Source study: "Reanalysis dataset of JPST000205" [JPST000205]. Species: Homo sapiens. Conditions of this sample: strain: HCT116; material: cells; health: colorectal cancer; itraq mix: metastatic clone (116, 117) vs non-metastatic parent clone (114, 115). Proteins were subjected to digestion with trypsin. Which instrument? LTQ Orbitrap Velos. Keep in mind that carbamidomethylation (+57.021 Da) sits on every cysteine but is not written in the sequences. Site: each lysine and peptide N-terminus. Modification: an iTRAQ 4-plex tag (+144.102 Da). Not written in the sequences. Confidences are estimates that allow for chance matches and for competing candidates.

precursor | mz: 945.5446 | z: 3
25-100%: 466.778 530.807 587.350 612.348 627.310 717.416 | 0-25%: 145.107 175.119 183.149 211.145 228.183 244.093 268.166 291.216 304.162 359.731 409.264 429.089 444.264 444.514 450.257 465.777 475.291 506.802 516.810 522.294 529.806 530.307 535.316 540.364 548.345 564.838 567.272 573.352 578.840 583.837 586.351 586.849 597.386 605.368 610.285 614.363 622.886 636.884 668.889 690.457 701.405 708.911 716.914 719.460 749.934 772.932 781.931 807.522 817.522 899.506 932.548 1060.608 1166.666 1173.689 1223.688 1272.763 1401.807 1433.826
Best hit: KMGLVDQLVEPLGPGLKPPEER
Estimated probability: 99%
PTMs: only the fixed ones; Theoretical neutral mass: 2833.6101 Da; Precursor mass error: +0.7 ppm; Backbone bonds with an ion: 18 of 21; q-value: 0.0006; From protein: Trifunctional enzyme subunit alpha, mitochondrial (HADHA, P40939); Organism: Homo sapiens; Measured neutral mass: 2833.612 Da; Residues whose order the peaks leave open: K1-M2, P18-E20
Labelled peaks:
- y1, 175.119
- y2, 304.162
- y5, 627.310
- y6, 899.506
- y6^2, 450.257
- y7^2, 506.802
- y8^2, 535.316
- y9, 1166.666
- y9^2, 583.837
- y10, 1223.688
- y10^2, 612.348
- y11^2, 668.889
- y12, 1433.826
- y12^2, 717.416
- y13^2, 781.931
- b2, 548.345
- b3, 605.368
- b4^2, 359.731
- b5, 817.522
- b5^2, 409.264
- b6, 932.548
- b6^2, 466.778
- b7, 1060.608
- b7^2, 530.807
- b8, 1173.689
- b8^2, 587.350
- b9, 1272.763
- b9^2, 636.884
- b10, 1401.807
- b10^2, 701.405
- b11^2, 749.934
- y5-17, 610.285
- y13-18^2, 772.932
- b7-17^2, 522.294
- b8-17^2, 578.840
- internal PL-28, 183.149
- internal PL, 211.145
- internal DQ, 244.093
- internal PLG, 268.166
- internal PGLK, 540.364
- intact tag, 145.107